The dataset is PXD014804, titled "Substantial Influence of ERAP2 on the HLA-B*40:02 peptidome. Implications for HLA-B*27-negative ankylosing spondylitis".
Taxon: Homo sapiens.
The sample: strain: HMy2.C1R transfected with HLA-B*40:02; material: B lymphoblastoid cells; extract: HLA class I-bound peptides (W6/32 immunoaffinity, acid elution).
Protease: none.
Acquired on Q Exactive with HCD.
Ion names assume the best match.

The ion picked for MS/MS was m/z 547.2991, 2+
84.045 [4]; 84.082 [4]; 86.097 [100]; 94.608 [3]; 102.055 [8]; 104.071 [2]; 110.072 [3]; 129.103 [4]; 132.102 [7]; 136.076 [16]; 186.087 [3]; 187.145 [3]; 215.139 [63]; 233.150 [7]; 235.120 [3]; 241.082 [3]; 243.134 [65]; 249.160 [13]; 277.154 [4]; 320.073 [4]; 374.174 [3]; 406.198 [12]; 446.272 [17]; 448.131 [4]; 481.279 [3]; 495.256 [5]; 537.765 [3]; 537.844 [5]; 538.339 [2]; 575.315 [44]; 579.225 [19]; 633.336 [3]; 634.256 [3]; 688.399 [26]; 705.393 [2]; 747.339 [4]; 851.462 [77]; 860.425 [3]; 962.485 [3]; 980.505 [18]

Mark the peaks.
446.272 y4, 575.315 y5, 688.399 y6, 851.462 y7, 980.505 y8, 243.134 b2, 406.198 b3, 102.055 y1-H2O, 215.139 a2, 249.160 int. YI-CO, 277.154 int. YI, 84.045 imm E-H2O, 86.097 imm L/I, 136.076 imm Y

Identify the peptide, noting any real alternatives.
IEYIEARVT
Probability: 98%

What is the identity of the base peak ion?
For m/z 86.097, the assignment is imm L/I: the immonium ion of leucine or isoleucine.

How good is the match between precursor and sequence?
With a calculated m/z of 547.2980, the error comes to +1.9 ppm.